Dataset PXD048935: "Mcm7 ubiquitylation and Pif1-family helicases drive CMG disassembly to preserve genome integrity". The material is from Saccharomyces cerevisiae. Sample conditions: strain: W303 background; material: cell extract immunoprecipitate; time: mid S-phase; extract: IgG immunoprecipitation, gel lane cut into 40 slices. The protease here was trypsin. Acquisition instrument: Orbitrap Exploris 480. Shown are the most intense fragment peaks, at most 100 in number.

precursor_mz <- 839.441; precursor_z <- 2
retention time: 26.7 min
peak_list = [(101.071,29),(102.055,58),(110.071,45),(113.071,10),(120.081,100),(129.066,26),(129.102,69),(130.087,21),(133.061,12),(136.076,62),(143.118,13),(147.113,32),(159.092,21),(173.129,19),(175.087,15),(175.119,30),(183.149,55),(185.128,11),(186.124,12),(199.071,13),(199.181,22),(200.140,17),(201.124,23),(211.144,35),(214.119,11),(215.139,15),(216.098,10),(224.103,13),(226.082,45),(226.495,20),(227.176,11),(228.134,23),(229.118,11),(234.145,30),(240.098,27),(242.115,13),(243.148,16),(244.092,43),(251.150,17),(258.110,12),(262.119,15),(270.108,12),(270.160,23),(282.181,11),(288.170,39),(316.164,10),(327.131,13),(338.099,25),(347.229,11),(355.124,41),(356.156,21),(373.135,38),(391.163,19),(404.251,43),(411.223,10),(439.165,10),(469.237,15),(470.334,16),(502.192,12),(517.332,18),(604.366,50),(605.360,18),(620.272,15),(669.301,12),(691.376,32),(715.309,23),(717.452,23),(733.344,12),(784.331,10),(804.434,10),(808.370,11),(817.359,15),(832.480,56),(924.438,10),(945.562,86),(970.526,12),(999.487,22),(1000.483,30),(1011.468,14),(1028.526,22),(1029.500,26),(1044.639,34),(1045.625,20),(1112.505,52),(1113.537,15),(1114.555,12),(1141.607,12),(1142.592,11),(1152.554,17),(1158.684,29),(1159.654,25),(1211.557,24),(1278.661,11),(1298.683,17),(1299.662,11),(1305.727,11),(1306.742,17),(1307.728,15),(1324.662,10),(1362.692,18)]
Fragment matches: a1 at 102.055, imm(F) at 120.081, y1-H2O at 129.102, y1-NH3 at 130.087, y1 at 147.113, a2 at 216.098, b2-H2O at 226.082, y2 at 234.145, b2 at 244.092, y3 at 347.229, b3-H2O at 355.124, b3 at 373.135, internal NEF at 391.163, y4 at 404.251, b4-H2O at 502.192, y5 at 517.332, y6 at 604.366, b6-H2O at 715.309, y7 at 717.452, y8 at 832.480, y9 at 945.562, y10 at 1044.639, y11 at 1158.684
Sequence: ENEFNVIDISLGLSK, very strong
Monoisotopic mass: 1676.8621 Da
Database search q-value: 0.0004
Protein match: FACT complex subunit SPT16 (SPT16, P32558)
Taxon: Saccharomyces cerevisiae